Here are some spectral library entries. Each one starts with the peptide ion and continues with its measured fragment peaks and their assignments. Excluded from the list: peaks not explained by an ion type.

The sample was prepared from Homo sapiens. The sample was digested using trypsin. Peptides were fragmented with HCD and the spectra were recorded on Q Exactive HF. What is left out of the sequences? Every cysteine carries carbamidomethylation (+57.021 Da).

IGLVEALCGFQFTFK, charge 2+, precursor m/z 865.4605
120.081 , 100 = immonium F / 129.103 , 44 = y1-H2O / 147.114 , 42 = y1 / 171.113 , 47 = b2 / 284.199 , 59 = b3 / 294.186 , 26 = y2 / 395.236 , 25 = y3 / 542.295 , 26 = y4
856.447 , 22 = b8 / 874.432 , 36 = y7 / 1147.552 , 47 = y9 / 1218.586 , 44 = y10
Conf.: confident, 98%

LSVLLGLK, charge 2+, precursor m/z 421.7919
60.045 , 5 = immonium S / 72.082 , 58 = immonium V / 84.082 , 21 = immonium K-NH3 / 86.097 , 100 = immonium L/I / 129.103 , 15 = y1-H2O / 130.087 , 9 = y1-NH3 / 147.114 , 12 = y1 / 173.128 , 14 = a2
183.114 , 4 = b2-H2O / 201.125 , 10 = b2 / 317.220 , 4 = y3 / 430.299 , 5 = y4 / 543.387 , 6 = y5 / 642.454 , 4 = y6 / 729.489 , 6 = y7
Conf.: confident, 99%

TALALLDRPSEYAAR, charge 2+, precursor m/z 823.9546
136.076 , 27 = immonium Y / 155.081 , 10 = b2-H2O / 158.092 , 11 = y1-NH3 / 173.092 , 18 = b2 / 175.120 , 68 = y1 / 185.129 , 8 = int AL / 229.129 , 10 = y2-NH3 / 286.178 , 23 = b3
357.218 , 19 = b4 / 475.249 , 100 = y8++ / 480.262 , 24 = y4 / 793.381 , 31 = y7 / 814.943 , 22 = parent-H2O++ / 815.423 , 29 = parent-NH3++ / 932.450 , 11 = y8-NH3 / 1047.477 , 18 = y9-NH3
1160.579 , 18 = y10-NH3 / 1167.643 , 17 = b11 / 1273.641 , 13 = y11-NH3 / 1472.790 , 9 = b14
Conf.: confident, 99%